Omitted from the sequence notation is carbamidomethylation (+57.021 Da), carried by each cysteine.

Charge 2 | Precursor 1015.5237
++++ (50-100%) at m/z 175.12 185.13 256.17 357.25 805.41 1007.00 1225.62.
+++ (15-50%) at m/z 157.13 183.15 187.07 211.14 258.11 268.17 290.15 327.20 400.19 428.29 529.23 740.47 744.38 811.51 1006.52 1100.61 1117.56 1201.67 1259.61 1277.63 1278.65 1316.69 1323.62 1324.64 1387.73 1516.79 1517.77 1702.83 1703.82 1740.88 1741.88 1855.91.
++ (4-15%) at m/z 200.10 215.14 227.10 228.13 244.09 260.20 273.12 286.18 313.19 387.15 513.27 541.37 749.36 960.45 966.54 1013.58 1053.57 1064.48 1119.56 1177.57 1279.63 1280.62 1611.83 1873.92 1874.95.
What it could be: {"RYVSYALLSGDSSVLEDR": 0.90}
Modified residues: none; Formula: C88H140N24O31; Monoisotopic mass: 2029.0116 Da; Precursor neutral mass: 2029.033 Da; Stretches of unproven order: Y2-L7, G10-D11, S12-L15
Fragment ions: 175.12 is y1; 290.15 is y2; 805.41 is y7; 1064.48 is y10; 1177.57 is y11; 1873.92 is y17; 966.54 is b8; 1053.57 is b9; 1225.62 is b11; 1611.83 is b15; 1740.88 is b16; 1855.91 is b17; 273.12 is y2-17; 1006.52 is precursor-18^2+; 1007.00 is precursor-17^2+; 1741.88 is b16 13C

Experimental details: Peptides were generated by digestion with trypsin. The instrument used was Q Exactive.